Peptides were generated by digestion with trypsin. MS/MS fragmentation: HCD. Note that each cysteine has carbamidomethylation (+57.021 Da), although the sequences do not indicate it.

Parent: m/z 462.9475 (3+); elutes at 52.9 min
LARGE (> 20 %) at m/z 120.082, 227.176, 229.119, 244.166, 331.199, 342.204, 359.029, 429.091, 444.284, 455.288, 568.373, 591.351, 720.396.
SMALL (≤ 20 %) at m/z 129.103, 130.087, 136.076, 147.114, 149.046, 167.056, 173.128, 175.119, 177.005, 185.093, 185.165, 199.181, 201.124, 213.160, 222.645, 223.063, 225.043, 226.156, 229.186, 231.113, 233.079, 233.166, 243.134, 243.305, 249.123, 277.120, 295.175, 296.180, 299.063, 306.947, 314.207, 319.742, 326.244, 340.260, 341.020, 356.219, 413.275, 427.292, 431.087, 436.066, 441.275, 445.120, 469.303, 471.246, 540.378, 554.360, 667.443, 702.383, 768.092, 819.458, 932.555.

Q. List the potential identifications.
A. {"IIVELVEFISPK": "99%"}

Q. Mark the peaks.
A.
120.082: Imm-F
129.103: y1-H2O
130.087: y1-NH3
147.114: y1
173.128: IS-CO internal
185.093: SP internal
185.165: IV-CO internal
199.181: a2
201.124: IS internal
213.160: IV internal
222.645: y4²⁺
226.156: y2-H2O
227.176: b2
229.119: VE internal
243.134: EL internal
244.166: y2
249.123: EF-CO internal
277.120: EF internal
296.180: y5²⁺
326.244: b3
331.199: y3
342.204: IVE internal
427.292: a4
441.275: VELV internal
444.284: y4
455.288: b4
471.246: ELVE internal
540.378: a5
568.373: b5
591.351: y5
667.443: b6
702.383: y6-H2O
720.396: y6
819.458: y7
932.555: y8

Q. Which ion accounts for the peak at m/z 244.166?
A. The ion observed at m/z 244.166 is y2. It represents the last 2 residues (PK), charge 1+.

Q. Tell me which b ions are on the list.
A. b2, b3, b4, b5 and b6.